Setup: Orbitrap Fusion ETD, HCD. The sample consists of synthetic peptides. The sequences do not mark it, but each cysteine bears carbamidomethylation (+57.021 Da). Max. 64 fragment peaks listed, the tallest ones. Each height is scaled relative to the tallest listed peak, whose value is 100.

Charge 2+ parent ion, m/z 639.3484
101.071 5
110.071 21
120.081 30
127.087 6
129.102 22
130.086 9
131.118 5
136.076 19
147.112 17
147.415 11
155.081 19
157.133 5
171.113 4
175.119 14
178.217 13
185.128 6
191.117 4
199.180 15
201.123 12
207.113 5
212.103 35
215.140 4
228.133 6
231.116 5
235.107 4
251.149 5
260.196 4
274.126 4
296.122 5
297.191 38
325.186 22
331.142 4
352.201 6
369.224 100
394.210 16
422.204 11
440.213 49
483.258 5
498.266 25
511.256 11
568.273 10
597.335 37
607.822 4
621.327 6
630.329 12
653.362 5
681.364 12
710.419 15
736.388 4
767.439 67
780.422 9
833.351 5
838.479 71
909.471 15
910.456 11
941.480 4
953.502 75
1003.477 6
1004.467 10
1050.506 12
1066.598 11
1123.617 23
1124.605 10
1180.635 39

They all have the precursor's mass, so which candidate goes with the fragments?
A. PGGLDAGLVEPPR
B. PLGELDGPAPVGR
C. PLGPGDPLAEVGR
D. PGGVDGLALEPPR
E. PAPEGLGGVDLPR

The answer is A.

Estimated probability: 0.99
Assignments: 175.12 is y1, 369.22 is y3, 498.27 is y4, 597.34 is y5, 710.42 is y6, 767.44 is y7, 838.48 is y8, 953.50 is y9, 1066.60 is y10, 1123.62 is y11, 1180.64 is y12, 155.08 is b2, 212.10 is b3, 325.19 is b4, 440.21 is b5, 511.26 is b6, 568.27 is b7, 681.36 is b8, 780.42 is b9, 909.47 is b10, 352.20 is y3-NH3, 422.20 is b5-H2O, 127.09 is a2, 297.19 is a4, 483.26 is a6, 653.36 is a8, 171.11 is internal GL, 228.13 is internal GGL, 1124.61 is y11 isotope